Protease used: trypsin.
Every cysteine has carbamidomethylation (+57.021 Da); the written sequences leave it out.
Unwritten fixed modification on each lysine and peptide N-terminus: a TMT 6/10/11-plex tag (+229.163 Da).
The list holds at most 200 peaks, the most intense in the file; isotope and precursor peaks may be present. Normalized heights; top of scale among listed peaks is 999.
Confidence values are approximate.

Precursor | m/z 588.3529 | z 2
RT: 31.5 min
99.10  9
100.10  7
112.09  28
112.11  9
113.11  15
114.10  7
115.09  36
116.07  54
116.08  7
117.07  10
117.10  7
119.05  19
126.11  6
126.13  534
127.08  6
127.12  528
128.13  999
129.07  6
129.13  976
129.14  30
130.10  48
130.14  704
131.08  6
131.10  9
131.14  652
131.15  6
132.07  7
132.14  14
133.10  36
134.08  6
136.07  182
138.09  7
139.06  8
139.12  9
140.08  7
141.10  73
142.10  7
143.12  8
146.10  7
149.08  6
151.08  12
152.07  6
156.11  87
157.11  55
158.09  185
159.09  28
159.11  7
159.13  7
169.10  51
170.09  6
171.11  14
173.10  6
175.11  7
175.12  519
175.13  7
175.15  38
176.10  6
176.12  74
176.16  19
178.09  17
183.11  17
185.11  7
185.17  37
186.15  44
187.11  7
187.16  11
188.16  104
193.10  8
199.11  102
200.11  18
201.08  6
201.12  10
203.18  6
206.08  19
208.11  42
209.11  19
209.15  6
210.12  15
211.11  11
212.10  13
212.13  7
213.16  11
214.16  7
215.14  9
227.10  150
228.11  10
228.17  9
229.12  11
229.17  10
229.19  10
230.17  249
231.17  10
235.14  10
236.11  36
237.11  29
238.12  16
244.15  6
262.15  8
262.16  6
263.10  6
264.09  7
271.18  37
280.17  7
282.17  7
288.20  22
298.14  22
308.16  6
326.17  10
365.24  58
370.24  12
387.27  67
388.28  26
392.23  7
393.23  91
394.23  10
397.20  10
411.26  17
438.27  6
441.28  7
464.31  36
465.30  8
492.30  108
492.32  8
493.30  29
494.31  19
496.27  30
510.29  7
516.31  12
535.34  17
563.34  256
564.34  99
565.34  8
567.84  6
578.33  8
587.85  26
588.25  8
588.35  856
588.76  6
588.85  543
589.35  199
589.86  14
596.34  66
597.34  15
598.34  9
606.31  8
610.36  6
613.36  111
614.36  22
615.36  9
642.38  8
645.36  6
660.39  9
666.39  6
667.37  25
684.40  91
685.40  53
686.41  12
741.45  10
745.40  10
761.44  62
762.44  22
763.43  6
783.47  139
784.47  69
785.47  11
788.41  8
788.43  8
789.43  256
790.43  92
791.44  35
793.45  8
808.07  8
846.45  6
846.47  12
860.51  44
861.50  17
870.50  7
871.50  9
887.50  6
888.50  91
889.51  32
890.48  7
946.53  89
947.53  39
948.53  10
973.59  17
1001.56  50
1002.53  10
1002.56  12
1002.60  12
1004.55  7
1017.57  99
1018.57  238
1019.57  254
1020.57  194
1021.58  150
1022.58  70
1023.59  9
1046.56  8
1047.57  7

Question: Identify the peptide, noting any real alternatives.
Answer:
1. YVAPEVLR	high

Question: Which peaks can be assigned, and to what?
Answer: 112.09 imm R-NH3 | 126.13 reporter | 127.12 reporter | 128.13 reporter | 129.13 reporter | 129.14 reporter | 130.14 reporter | 131.14 reporter | 131.15 reporter | 132.14 reporter iso1 | 136.07 imm Y | 141.10 AP-CO internal | 158.09 y1-NH3 | 159.09 y1-NH3 iso1 | 169.10 AP internal | 175.12 y1 | 185.17 VL-CO internal | 199.11 PE-CO internal | 200.11 PE-CO internal iso1 | 201.12 EV-CO internal | 211.11 EV-H2O internal | 213.16 VL internal | 227.10 PE internal | 229.12 EV internal | 230.17 intact tag | 231.17 intact tag iso1 | 271.18 y2-NH3 | 288.20 y2 | 298.14 APE internal | 326.17 PEV internal | 365.24 a1 | 370.24 y3-NH3 | 387.27 y3 | 388.28 y3 iso1 | 393.23 b1 | 394.23 b1 iso1 | 397.20 VAPE internal | 464.31 a2 | 492.30 b2 | 493.30 b2 iso1 | 494.31 b2 iso2 | 516.31 y4 | 535.34 a3 | 563.34 b3 | 564.34 b3 iso1 | 565.34 b3 iso2 | 588.35 precursor²⁺ | 588.85 precursor²⁺ iso1 | 589.35 precursor²⁺ iso2 | 589.86 precursor²⁺ iso3 | 596.34 y5-NH3 | 597.34 y5-NH3 iso1 | 598.34 y5-NH3 iso2 | 613.36 y5 | 614.36 y5 iso1 | 642.38 b4-H2O | 660.39 b4 | 666.39 y6-H2O | 667.37 y6-NH3 | 684.40 y6 | 685.40 y6 iso1 | 686.41 y6 iso2 | 761.44 a5 | 762.44 a5 iso1 | 783.47 y7 | 784.47 y7 iso1 | 785.47 y7 iso2 | 789.43 b5 | 790.43 b5 iso1 | 791.44 b5 iso2 | 860.51 a6 | 870.50 b6-H2O | 888.50 b6 | 889.51 b6 iso1

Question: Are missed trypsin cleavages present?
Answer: Missed cleavages: none.

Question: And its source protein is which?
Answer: Calcium-dependent protein kinase (HaLaN_25300, A0A6A0A509, Haematococcus lacustris), residues 296 to 303 (not unique: other genes encoding it, 7).

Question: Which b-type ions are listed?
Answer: b1, b2, b3, b4, b5 and b6.

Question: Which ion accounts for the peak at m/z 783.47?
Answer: At m/z 783.47: y7, corresponding to the last 7 residues (VAPEVLR), charge 1+.